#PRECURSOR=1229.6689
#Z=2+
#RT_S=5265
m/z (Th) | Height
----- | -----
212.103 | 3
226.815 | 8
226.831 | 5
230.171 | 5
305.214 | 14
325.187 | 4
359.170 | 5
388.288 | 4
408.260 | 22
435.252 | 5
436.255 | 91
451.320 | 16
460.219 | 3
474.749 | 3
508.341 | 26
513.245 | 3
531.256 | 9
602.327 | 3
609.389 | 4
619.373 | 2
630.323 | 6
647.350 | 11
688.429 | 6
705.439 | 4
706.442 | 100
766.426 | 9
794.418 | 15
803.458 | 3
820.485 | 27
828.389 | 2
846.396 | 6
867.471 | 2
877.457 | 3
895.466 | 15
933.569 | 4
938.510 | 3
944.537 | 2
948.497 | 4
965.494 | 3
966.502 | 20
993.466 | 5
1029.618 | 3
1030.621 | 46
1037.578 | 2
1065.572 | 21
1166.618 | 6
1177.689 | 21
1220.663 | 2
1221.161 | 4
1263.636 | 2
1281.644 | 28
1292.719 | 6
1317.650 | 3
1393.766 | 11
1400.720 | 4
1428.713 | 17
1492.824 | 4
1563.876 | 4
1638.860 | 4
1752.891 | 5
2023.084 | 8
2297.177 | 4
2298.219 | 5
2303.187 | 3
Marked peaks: y1 +K[+304.2071] 451.320, y2 +G 508.341, y3 +T 609.389, y4 +P 706.442, y5 +N 820.485, y6 +L 933.569, y7 +P 1030.621, y8 +F 1177.689, y9 +D 1292.719, y10 +T 1393.766, y11 +V 1492.824, y12 +A 1563.876, y16 2023.084, b1 +[+304.2071]-M 436.255, b3 +PN 647.350, b4 +F 794.418, b5 +T 895.466, b6 +A 966.502, b7 +V 1065.572, b8 +T 1166.618, b9 +D 1281.644, b10 +F 1428.713, b12 +PL 1638.860, b13 +N 1752.891, y4-H2O 688.429, y5-NH3 803.458, b3-NH3 630.323, b5-H2O 877.457, b6-H2O 948.497, b9-H2O 1263.636, a1 408.260, a4 766.426, a5 867.471, a6 938.510, a7 1037.578, a10 1400.720, precursor-H2O++ 1220.663, precursor-NH3++ 1221.161, int(PN) 212.103, int(PLN) 325.187, int(PNF) 359.170, int(PNFT) 460.219, int(PNFTA) 531.256, intact tag 305.214
Shortlist:
* [+304.2071]-MPNFTAVTDFPLNPTGK[+304.2071], very high, 99%
PTMs: a TMTpro tag on the N-terminus and a TMTpro tag on K17
Precursor mass error: +0.4 ppm
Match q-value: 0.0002
Taxon: Bdellovibrio bacteriovorus
Observed mass: 2457.323 Da
Order taken from the database: P2-N3

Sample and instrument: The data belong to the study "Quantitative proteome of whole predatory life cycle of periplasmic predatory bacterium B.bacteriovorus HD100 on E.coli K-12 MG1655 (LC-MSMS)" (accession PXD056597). Origin (species): Bdellovibrio bacteriovorus HD100. Sample details: strain: HD100 and K-12 MG1655; material: cell pellet; genotype: wild type; medium: Ca/HEPES buffer. enzyme=trypsin. The instrument in this experiment was Orbitrap Fusion Lumos.